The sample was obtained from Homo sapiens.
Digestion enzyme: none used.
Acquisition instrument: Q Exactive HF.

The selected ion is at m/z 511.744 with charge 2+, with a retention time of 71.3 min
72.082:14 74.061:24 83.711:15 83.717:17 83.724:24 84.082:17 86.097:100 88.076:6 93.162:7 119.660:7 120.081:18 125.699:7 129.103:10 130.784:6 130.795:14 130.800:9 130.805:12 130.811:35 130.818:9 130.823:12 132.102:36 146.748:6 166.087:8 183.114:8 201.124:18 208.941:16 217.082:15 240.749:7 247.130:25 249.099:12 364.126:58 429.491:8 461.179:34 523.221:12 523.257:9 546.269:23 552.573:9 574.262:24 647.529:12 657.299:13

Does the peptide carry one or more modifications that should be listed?
Yes. To report: cyclisation to pyroglutamate on the N-terminus.

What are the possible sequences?
  [Gln->pyro-Glu]-QHDPLTTDL	near certain, 99%

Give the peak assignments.
imm L/I at 86.10, b_3 at 364.13, y_1 at 132.10, b_4 at 461.18, y_2 at 247.13, imm T at 74.06, b_5 at 574.26, a_5 at 546.27, internal TD at 217.08, b_6-H2O at 657.30, b_2 at 249.10

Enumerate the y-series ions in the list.
y1 and y2.

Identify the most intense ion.
Peak m/z 86.097 -> imm L/I: the immonium ion of leucine or isoleucine.

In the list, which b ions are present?
b2, b3, b4 and b5.

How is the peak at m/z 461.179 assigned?
m/z 461.179 is identified as b_4, representing the first 4 residues (QHDP), charge 1+.